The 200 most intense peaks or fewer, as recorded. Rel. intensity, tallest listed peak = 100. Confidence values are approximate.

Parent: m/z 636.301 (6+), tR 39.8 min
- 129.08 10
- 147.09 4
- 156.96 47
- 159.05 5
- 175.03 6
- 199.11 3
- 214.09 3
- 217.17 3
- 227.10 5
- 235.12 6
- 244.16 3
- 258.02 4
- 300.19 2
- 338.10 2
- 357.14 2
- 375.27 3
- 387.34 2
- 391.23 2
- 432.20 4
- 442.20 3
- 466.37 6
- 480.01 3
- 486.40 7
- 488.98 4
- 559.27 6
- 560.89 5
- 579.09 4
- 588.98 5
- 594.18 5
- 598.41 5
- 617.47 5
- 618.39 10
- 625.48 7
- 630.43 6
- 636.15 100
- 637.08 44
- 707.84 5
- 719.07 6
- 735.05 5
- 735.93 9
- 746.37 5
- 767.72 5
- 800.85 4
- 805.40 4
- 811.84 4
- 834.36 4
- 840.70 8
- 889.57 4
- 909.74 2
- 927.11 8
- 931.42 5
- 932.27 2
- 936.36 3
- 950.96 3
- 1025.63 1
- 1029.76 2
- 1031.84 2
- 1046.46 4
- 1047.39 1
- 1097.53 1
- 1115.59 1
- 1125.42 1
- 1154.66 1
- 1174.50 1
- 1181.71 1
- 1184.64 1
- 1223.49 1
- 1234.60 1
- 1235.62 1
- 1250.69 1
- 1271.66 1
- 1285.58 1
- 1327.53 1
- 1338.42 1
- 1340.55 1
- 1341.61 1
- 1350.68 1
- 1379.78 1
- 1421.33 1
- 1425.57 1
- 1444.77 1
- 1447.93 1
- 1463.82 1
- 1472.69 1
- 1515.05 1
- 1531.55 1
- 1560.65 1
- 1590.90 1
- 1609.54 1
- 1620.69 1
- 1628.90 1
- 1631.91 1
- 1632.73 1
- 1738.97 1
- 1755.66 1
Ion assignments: 156.96 y(1)-H2O+, 159.05 imm. W, 175.03 y(1)+, 227.10 b(2)-H2O+, 244.16 y(2)-H2O+, 357.14 y(3)-H2O+, 375.27 y(3)+, 432.20 y(4)+, 466.37 y(10)++, 598.41 b(6)+, 618.39 y(6)+, 746.37 y(8)+, 811.84 y(24)+++, 927.11 y(18)++, 931.42 y(10)+, 932.27 y(10)+ iso1, 1029.76 b(20)++, 1046.46 y(11)+, 1047.39 y(11)+ iso1
Shortlist: {"DEGKAPHWTSASLTEAAAHPHSPEMKDQGGAGEGLSR": "90%"}
Formula: C160H246N50O57S
Theoretical neutral mass: 3811.7609 Da
Matched intensity: 28%
Backbone bonds with an ion: 11 of 36
Organism: Mus musculus
Observed mass: 3811.762 Da
Order not shown by the fragments: D1-P6, H7-L13, T14-H19, H21-K26, Q28-G29, G30-A31, G32-E33, L35-S36

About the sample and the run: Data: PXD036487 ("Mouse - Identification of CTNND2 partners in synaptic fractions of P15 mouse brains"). Sample origin: Mus musculus. Conditions of this sample: strain: Swiss; material: brain synaptic membrane fraction; time: postnatal day 15. Digest: trypsin. Peptides were fragmented with HCD and the spectra were recorded on Orbitrap Fusion. The fragment scans are low resolution (about ±0.5 m/z).